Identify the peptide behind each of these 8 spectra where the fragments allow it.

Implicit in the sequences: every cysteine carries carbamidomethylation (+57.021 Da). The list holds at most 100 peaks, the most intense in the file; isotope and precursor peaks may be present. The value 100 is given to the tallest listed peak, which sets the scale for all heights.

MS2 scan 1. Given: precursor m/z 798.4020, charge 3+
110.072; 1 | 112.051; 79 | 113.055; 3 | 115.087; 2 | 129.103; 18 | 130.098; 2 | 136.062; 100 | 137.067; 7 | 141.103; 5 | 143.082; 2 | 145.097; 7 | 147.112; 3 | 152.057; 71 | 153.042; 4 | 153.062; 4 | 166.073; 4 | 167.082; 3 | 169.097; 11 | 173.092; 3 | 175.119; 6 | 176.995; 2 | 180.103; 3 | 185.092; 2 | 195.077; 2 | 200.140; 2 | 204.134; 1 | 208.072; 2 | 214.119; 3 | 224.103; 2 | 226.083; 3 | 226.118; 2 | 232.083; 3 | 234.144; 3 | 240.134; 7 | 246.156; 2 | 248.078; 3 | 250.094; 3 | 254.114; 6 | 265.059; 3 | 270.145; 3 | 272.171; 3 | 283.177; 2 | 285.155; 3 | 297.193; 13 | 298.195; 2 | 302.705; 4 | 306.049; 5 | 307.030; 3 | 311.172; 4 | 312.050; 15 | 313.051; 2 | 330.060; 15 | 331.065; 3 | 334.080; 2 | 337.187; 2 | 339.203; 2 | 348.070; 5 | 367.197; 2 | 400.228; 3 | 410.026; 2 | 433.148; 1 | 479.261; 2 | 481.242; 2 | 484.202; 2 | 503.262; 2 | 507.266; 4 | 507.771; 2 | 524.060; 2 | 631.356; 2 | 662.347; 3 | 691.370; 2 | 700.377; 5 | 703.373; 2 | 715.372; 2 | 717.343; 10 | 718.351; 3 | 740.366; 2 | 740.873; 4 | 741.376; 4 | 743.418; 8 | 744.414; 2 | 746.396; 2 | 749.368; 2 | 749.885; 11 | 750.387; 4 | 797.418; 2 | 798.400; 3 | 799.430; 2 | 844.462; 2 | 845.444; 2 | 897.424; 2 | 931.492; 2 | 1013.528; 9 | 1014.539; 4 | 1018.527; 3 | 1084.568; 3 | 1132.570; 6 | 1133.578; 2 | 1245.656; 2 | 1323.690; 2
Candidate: no confident match

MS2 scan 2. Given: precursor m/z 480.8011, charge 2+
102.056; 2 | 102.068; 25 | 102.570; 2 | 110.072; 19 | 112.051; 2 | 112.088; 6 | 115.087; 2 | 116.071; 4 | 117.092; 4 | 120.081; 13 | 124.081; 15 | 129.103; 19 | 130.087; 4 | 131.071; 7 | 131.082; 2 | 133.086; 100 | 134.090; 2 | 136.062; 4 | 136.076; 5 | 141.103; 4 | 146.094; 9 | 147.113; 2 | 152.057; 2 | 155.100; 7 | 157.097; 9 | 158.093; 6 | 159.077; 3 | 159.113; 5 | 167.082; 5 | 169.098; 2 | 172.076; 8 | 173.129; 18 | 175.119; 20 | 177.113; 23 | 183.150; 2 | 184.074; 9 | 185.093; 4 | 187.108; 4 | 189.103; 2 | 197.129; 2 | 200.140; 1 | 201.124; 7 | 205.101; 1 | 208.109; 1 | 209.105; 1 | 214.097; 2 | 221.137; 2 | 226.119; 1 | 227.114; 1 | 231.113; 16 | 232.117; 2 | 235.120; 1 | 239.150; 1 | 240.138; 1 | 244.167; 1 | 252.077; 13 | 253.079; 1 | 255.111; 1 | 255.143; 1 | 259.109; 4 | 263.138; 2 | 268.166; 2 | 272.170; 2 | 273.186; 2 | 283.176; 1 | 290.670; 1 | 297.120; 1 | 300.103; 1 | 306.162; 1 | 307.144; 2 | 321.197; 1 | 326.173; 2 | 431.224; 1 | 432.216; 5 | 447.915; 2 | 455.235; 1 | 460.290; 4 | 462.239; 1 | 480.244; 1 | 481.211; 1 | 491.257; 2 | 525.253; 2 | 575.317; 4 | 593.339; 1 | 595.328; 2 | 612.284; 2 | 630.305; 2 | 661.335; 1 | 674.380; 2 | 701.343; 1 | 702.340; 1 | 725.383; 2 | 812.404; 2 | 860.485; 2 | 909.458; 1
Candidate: unassigned

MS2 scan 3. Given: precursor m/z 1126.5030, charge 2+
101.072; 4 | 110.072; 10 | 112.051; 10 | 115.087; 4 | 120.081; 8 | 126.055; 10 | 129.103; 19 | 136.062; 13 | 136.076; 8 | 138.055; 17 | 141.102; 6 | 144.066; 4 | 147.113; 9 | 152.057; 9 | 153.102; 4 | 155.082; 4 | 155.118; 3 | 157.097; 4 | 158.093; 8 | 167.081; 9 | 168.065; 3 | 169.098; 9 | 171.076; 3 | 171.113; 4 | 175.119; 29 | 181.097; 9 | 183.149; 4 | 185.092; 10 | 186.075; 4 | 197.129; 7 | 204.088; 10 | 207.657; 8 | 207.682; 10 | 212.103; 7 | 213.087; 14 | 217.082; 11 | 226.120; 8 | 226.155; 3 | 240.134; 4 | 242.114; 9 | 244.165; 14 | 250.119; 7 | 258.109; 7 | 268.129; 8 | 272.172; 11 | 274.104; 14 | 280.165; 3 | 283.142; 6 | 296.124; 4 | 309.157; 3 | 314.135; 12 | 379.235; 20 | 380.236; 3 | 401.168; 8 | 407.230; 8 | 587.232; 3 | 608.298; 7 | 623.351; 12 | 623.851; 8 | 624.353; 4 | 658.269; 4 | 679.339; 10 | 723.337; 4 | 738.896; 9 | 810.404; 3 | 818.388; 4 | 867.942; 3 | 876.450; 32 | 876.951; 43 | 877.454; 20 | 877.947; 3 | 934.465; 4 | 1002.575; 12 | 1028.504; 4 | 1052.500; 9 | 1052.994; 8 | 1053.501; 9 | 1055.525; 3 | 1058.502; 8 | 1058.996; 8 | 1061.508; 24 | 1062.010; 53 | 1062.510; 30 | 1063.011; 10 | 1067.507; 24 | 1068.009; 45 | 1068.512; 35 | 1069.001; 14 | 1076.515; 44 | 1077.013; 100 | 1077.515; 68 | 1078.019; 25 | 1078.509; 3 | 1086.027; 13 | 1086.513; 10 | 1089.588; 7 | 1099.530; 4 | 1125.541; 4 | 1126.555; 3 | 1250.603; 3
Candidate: no confident match

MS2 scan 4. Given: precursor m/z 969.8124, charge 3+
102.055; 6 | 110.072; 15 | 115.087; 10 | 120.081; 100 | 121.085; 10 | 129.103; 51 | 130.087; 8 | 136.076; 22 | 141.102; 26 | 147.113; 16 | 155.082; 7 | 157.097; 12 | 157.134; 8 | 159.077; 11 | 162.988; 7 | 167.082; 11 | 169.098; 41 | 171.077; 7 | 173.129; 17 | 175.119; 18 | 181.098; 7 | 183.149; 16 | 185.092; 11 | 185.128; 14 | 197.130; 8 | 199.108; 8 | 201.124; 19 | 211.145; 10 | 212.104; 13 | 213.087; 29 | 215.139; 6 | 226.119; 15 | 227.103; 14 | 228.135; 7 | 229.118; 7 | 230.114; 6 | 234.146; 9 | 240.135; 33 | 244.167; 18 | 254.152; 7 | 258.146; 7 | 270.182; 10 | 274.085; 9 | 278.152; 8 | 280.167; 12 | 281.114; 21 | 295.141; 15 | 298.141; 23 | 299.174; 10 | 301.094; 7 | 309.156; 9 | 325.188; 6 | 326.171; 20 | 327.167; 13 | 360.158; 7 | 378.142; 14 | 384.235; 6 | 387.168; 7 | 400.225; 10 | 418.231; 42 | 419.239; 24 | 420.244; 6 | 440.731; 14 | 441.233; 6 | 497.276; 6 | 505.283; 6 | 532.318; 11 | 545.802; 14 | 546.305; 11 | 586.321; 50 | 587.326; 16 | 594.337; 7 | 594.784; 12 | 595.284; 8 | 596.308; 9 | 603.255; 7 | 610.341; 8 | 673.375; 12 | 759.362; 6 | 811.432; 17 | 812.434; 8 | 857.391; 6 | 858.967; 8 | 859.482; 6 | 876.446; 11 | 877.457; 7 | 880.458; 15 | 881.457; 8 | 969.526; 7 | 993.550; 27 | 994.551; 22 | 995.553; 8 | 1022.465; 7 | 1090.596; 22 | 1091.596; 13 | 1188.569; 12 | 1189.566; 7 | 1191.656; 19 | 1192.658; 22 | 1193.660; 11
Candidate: no confident match

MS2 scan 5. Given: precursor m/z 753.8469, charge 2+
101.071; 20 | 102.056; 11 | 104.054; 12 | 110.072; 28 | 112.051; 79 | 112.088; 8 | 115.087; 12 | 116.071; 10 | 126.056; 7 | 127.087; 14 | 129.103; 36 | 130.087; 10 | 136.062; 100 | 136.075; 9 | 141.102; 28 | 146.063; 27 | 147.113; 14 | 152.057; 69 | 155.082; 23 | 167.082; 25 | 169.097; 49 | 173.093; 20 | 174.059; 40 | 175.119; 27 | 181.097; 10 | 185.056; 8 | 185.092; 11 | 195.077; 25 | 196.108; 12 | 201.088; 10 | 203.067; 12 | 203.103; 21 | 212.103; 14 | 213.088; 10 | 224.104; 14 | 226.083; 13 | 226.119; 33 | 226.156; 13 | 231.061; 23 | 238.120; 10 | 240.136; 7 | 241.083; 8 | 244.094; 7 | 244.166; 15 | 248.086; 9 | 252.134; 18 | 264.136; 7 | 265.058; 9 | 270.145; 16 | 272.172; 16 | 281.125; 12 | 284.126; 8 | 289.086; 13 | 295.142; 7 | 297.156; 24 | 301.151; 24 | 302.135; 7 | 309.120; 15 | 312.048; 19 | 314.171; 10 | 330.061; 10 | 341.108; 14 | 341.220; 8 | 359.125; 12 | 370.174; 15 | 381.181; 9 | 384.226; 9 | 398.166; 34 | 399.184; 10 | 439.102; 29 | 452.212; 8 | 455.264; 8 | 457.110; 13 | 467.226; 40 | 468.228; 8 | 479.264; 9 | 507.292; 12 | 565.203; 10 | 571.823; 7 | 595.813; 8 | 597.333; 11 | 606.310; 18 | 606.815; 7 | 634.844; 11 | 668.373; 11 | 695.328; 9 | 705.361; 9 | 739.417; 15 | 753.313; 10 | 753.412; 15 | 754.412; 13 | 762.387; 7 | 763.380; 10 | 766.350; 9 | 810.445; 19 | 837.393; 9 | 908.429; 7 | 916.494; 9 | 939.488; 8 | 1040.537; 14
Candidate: unidentified

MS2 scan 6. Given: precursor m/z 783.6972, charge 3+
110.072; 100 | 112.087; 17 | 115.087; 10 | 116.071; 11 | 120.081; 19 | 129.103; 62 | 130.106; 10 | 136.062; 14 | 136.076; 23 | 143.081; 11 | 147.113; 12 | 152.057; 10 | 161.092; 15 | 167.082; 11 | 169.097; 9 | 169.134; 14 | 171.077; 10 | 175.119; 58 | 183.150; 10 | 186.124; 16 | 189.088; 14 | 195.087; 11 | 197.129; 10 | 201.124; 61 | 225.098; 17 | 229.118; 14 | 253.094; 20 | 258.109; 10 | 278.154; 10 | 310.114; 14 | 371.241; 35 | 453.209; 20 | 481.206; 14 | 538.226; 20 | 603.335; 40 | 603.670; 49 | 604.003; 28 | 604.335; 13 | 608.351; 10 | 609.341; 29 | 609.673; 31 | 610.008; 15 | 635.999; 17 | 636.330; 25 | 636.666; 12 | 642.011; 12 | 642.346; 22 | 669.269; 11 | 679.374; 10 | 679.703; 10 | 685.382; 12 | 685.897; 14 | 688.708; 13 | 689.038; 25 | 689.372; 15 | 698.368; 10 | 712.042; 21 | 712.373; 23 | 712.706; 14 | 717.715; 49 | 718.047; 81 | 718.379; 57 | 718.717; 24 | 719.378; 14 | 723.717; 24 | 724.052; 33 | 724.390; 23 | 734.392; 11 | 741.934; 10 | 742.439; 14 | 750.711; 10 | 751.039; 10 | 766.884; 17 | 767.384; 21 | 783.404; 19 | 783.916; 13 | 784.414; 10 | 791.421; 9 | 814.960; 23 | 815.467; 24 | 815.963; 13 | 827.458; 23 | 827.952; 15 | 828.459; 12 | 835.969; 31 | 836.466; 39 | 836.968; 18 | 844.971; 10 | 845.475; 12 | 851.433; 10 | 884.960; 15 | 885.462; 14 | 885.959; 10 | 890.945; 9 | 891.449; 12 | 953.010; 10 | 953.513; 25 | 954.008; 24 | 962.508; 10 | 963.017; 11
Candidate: no peptide assigned

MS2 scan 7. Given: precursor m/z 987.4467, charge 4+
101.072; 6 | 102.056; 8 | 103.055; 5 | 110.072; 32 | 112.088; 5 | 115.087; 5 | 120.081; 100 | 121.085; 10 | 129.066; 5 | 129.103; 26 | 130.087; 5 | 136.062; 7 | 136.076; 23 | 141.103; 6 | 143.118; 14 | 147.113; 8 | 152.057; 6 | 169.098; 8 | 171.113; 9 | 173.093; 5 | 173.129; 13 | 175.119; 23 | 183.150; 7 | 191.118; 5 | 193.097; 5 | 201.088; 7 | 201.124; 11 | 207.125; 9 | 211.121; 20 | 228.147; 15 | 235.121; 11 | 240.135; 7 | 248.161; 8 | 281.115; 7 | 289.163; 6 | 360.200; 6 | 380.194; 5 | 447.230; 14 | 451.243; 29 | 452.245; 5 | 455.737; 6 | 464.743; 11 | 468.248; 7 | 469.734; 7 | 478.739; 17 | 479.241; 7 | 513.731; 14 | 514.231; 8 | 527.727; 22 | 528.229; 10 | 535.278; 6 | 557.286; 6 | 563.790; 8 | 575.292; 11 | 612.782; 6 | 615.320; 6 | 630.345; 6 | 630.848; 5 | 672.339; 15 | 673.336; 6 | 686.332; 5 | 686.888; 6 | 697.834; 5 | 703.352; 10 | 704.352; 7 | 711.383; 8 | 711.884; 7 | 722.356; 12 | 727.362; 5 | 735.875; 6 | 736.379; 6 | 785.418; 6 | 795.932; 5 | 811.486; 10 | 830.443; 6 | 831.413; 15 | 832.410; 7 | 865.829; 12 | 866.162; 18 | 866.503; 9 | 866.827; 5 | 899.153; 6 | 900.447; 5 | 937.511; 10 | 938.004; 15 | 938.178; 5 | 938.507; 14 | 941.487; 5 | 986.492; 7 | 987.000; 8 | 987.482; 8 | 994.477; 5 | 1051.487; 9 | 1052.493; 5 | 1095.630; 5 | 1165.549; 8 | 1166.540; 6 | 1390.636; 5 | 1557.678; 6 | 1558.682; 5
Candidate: no peptide assigned

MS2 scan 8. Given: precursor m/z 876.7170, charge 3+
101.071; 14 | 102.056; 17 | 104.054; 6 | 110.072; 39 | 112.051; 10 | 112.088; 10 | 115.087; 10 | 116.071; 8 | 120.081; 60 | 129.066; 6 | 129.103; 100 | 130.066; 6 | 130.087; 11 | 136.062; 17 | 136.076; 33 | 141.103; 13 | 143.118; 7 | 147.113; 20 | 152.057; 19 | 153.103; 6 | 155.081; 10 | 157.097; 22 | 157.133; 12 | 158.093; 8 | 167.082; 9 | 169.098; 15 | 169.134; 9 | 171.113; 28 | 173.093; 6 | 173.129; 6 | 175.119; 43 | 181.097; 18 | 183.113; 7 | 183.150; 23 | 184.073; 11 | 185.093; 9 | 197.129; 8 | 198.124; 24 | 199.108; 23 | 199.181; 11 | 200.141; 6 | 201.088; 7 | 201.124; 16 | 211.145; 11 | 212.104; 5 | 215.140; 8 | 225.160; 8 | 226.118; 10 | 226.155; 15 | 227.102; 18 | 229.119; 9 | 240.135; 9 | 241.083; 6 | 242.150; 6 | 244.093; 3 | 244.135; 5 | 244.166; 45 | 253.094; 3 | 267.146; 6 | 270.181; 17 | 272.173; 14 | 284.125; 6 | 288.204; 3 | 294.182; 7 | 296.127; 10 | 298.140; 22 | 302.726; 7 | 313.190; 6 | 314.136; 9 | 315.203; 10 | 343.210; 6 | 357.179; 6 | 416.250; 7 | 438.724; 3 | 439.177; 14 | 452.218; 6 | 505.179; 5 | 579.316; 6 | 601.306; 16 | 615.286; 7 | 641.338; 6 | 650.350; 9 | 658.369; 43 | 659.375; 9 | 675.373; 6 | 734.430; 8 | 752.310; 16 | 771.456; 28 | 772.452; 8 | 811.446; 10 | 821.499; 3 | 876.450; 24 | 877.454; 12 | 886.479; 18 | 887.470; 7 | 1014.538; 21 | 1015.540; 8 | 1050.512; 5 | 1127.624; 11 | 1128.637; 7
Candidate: not identified

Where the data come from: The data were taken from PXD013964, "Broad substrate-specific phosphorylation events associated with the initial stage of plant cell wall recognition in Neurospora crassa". Derived from Neurospora crassa. Protease for the digest: trypsin. MS instrument: Q Exactive.